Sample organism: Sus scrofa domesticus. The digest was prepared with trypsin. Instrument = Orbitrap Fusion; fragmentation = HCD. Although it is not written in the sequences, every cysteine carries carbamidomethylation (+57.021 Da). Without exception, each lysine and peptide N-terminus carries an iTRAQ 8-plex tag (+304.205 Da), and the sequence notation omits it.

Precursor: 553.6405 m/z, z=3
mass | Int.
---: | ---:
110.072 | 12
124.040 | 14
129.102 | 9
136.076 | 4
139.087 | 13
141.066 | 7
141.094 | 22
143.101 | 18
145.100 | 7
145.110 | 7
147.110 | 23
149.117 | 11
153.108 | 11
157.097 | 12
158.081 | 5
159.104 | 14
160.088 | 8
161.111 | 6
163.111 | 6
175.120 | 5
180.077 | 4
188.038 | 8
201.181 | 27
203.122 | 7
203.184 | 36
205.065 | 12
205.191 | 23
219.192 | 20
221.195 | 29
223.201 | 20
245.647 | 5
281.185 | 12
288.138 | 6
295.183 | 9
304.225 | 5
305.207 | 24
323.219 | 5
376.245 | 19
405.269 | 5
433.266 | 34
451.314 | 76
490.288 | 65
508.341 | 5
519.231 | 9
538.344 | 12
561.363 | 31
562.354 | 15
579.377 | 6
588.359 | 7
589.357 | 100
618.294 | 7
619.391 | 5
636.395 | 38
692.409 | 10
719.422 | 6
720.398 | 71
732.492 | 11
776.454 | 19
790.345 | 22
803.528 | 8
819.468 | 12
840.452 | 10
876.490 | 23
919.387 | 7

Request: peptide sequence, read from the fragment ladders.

Taking the precursor at m/z 553.6405 with its charge of 3+, we get a neutral mass of 1657.900 Da.

Reading the y ions from the C-terminus, with water plus a proton (19.018) as the start:
y1 451.314: +432.296 = K(+304.21)
y2 579.377: +128.063 = Q
y3 636.395: +57.018 = G
y5 840.452: +204.057 = perhaps G + M(+15.99) (order unknown)
Remaining mass between the last y ion and MH+: 818.45 = a gap, not read here

b series, read from the N-terminus, starting from a proton (1.007):
b1 433.266: +432.259 = Q with the terminal +304.21
b2 490.288: +57.022 = G
b3 589.357: +99.069 = V
b4 720.398: +131.041 = M
b5 819.468: +99.070 = V
b6 876.490: +57.022 = G

b 876.490 plus y 636.395 differs from the neutral mass plus two protons by 147.03 = M(+15.99)

It matches QGVMVGM[Oxidation]GQK, which is 1657.911 Da by calculation.

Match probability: 99%
Peak identities: GV-CO internal (129.10), GV internal (157.10), GM[Oxidation] internal (205.07), GVM internal (288.14), a1+ (405.27), b1+ (433.27), y1+ (451.31), b2+ (490.29), a3+ (561.36), y2-NH3+ (562.35), y2+ (579.38), b3+ (589.36), y3+ (636.40), b4+ (720.40), y5-CH4SO+ (776.45), b5+ (819.47), y5+ (840.45), b6+ (876.49)